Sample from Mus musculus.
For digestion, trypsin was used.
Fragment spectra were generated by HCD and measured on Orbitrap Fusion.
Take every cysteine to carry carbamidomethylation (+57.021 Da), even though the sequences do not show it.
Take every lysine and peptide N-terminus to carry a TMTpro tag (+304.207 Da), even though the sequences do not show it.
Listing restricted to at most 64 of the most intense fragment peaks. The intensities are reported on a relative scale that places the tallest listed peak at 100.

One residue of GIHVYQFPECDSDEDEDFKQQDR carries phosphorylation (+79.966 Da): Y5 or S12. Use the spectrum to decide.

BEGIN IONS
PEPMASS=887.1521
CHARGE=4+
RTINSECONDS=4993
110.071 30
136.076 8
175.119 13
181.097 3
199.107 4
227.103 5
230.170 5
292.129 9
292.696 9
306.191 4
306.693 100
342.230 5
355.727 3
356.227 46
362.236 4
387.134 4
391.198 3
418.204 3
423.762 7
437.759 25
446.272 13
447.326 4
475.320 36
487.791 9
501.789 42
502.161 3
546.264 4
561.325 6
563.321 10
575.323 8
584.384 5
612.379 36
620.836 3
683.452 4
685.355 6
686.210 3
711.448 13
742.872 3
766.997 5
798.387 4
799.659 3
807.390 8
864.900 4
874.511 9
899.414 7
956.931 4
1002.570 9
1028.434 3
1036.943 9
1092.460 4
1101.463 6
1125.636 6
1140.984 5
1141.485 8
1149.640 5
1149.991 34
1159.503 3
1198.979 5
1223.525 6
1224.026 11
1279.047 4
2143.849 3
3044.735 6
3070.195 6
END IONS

What is seen for b5++ at 437.759, b6++ at 501.789 and b5 at 874.511 fits S12 and does not fit Y5. The site turns out to be S12: GIHVYQFPECDS[Phospho]DEDEDFKQQDR.

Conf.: 99%
Labelled peaks: 110.07 [imm. H] | 136.08 [imm. Y] | 175.12 [y1] | 199.11 [int PE-CO] | 227.10 [int PE] | 292.13 [int YQ] | 306.69 [b3++] | 356.23 [b4++] | 362.24 [b1] | 387.13 [int PEC] | 391.20 [int VYQ] | 418.20 [y3] | 437.76 [b5++] | 447.33 [a2] | 475.32 [b2] | 501.79 [b6++] | 502.16 [int PECD] | 546.26 [y4] | 563.32 [y6++] | 575.32 [b7++] | 584.38 [a3] | 612.38 [b3] | 620.84 [y7++] | 683.45 [a4] | 685.36 [y8++] | 711.45 [b4] | 742.87 [y9++] | 798.39 [y10-H2O++] | 799.66 [y16+++] | 807.39 [y10++] | 864.90 [y11++] | 874.51 [b5] | 899.41 [y12-H3PO4++] | 956.93 [y13-H3PO4++] | 1002.57 [b6] | 1036.94 [y14-H3PO4++] | 1101.46 [y15-H3PO4++] | 1125.64 [y6] | 1149.64 [b7] | 1149.99 [y16-H3PO4++] | 1198.98 [y16++] | 1223.53 [y17-H3PO4++] | 1224.03 [y17-H3PO4++ M+1]